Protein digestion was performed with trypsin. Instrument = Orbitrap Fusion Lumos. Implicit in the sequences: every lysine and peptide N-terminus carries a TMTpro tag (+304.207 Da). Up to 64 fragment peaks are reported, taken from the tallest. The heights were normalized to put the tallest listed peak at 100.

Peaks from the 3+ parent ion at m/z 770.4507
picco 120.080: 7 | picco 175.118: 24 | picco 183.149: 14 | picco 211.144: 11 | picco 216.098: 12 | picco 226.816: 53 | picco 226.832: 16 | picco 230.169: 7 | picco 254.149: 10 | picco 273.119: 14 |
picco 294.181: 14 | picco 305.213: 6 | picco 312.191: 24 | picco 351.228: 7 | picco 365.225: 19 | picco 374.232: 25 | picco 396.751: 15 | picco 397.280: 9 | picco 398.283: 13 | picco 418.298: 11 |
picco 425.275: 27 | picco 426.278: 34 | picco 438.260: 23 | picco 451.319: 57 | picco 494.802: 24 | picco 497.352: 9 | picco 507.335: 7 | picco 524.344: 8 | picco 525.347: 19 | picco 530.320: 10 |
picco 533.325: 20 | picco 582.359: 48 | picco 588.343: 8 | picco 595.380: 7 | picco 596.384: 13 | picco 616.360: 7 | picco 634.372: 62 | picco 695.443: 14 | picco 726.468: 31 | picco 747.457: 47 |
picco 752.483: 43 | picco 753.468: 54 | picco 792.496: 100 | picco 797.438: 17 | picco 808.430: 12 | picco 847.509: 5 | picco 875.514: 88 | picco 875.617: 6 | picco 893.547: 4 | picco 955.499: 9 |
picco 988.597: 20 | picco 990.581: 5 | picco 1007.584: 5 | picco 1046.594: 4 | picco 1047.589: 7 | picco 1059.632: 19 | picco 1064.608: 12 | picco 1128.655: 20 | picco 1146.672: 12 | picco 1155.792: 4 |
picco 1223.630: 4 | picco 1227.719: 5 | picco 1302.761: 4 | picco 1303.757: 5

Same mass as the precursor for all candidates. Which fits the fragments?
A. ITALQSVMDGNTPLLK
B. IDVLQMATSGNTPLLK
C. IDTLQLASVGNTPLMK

Pick C, IDTLQLASVGNTPLMK. Count of matched b and y ions: 2 for A, 3 for B and 17 for C.

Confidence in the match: 99%
Ion assignments: 183.149 int PL-CO, 211.144 int PL, 216.098 int NT, 273.119 int GNT, 294.181 int TPL-H2O, 305.213 tag ion, 312.191 int TPL, 396.751 y4^2, 418.298 b1, 451.319 y1, 533.325 b2, 582.359 y2, 616.360 b3-H2O, 634.372 b3, 695.443 y3, 747.457 b4, 792.496 y4, 875.514 b5, 893.547 y5, 988.597 b6, 1007.584 y6, 1046.594 y7-H2O, 1047.589 y7-NH3, 1059.632 b7, 1064.608 y7, 1128.655 b8-H2O, 1146.672 b8, 1227.719 b9-H2O, 1302.761 b10, 1303.757 b10 M+1